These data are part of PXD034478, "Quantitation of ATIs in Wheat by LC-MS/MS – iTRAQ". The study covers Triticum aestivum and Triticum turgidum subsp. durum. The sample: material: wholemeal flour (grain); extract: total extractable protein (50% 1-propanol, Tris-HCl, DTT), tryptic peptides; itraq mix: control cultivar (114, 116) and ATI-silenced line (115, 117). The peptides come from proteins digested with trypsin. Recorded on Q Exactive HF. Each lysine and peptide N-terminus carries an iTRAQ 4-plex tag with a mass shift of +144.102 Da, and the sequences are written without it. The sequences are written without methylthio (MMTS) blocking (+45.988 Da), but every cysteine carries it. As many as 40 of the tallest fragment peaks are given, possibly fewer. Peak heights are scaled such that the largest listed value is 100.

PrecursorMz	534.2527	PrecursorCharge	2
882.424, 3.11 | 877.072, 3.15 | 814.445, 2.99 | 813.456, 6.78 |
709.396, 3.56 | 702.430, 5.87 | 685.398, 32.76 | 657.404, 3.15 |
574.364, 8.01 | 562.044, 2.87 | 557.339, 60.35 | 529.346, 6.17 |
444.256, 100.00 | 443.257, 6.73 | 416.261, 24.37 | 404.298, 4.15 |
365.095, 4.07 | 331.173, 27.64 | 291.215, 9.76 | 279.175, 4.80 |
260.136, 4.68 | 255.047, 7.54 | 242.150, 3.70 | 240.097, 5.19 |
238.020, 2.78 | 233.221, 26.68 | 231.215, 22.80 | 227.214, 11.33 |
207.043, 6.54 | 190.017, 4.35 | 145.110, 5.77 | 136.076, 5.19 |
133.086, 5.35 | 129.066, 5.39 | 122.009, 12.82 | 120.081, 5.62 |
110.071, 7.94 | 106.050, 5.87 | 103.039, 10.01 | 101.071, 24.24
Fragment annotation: [(101.071, "Q immonium"), (106.050, "y_1"), (145.110, "tag ion"), (242.150, "int. LQ"), (255.047, "y_2"), (260.136, "b_1"), (331.173, "b_2"), (365.095, "y_3-H2O"), (416.261, "a_3"), (444.256, "b_3"), (529.346, "a_4"), (557.339, "b_4"), (657.404, "a_5"), (685.398, "b_5"), (813.456, "b_6")]
Sequence: DALLQQCS
Certainty: near certain
PTMs: only the fixed ones | Formula: C40[13C]3H74N11[15N]O15S2 | Calculated monoisotopic mass: 1066.4909 Da | Matched intensity: 63% | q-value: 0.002